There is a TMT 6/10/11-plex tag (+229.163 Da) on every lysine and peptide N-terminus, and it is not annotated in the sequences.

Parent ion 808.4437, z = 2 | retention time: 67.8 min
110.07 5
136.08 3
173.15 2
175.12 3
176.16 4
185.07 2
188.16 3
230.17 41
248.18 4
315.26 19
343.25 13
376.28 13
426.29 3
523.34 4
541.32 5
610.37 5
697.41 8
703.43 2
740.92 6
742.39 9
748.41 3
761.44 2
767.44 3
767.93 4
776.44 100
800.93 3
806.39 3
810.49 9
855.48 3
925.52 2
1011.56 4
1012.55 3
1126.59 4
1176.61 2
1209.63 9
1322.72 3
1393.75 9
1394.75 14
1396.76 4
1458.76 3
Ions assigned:
y1 +K 376.28
y2 +F 523.34
y3 +S 610.37
y4 +S 697.41
y5 +I 810.49
y6 +D 925.52
y7 +S 1012.55
y8 +N 1126.59
b1 +I 343.25
b5 806.39
y9-CH4SO 1209.63
b2-CH4SO 426.29
b5-CH4SO 742.39
b6-CH4SO 855.48
b9-CH4SO 1176.61
a1 315.26
precursor-CH4SO²⁺ 776.44
tag ion 230.17
Proposed peptides:
#1 IM(ox)NSDISSFK [0.99]
Modifications: oxidation on M2; Theoretical neutral mass: 1614.8693 Da; Share of listed intensity explained: 73%; Bonds covered: 9 of 9; Protein match: Ring-infected erythrocyte surface antigen (PF3D7_0102200, Q8I0U6); Protein positions: 297-306; Species: Plasmodium falciparum; Measured neutral mass: 1614.873 Da

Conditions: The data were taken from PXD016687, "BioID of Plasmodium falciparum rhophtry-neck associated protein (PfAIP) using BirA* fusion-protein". The sample originates from Plasmodium falciparum. Sample details: material: schizont-infected erythrocytes; genotype: PfAIP-2xFKBP-GFP with mCherry-FRB-BirA* ligase; extract: streptavidin enrichment of biotinylated proteins; method: TMT labelling, nanoLC-MS/MS Q Exactive Plus, positive DDA; mixed samples: rapalog-treated and untreated. The proteins were cleaved with trypsin.